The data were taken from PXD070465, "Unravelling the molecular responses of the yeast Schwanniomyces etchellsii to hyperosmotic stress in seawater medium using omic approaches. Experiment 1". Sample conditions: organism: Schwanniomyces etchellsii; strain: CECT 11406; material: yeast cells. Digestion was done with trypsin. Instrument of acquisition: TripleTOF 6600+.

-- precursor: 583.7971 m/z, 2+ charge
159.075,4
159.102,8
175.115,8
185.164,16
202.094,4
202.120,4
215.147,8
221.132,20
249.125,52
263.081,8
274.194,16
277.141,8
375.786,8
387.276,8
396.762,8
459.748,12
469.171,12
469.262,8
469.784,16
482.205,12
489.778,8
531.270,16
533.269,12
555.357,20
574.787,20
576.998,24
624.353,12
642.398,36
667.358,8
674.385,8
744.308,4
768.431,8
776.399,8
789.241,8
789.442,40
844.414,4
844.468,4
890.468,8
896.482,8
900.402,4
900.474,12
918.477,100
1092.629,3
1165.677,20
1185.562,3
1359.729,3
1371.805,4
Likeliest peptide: TFEM[Oxidation]SPALVR
Certainty: very strong
Alternative assignments: nothing close
PTMs: oxidation on M4
Formula: C51H83N13O16S
Precursor mass error: -0.4 ppm
Backbone bonds with an ion: 7 of 9
Measured neutral mass: 1165.580 Da
Order not fixed by the main ion series: P6-A7, V9-R10
Identified fragments:
159.075,4 ?
159.102,8 ?
175.115,8 ?
185.164,16 ?
202.094,4 ?
202.120,4 ?
215.147,8 ?
221.132,20 a2+
249.125,52 b2+
263.081,8 ?
274.194,16 y2+
277.141,8 ?
375.786,8 ?
387.276,8 y3+
396.762,8 ?
459.748,12 y8++
469.171,12 ?
469.262,8 ?
469.784,16 ?
482.205,12 ?
489.778,8 ?
531.270,16 ?
533.269,12 y9++
555.357,20 y5+
574.787,20 parent-H2O++
576.998,24 ?
624.353,12 ?
642.398,36 y6+
667.358,8 ?
674.385,8 ?
744.308,4 ?
768.431,8 ?
776.399,8 ?
789.241,8 ?
789.442,40 y7+
844.414,4 ?
844.468,4 ?
890.468,8 ?
896.482,8 ?
900.402,4 ?
900.474,12 y8-H2O+
918.477,100 y8+
1092.629,3 ?
1165.677,20 ?
1185.562,3 ?
1359.729,3 ?
1371.805,4 ?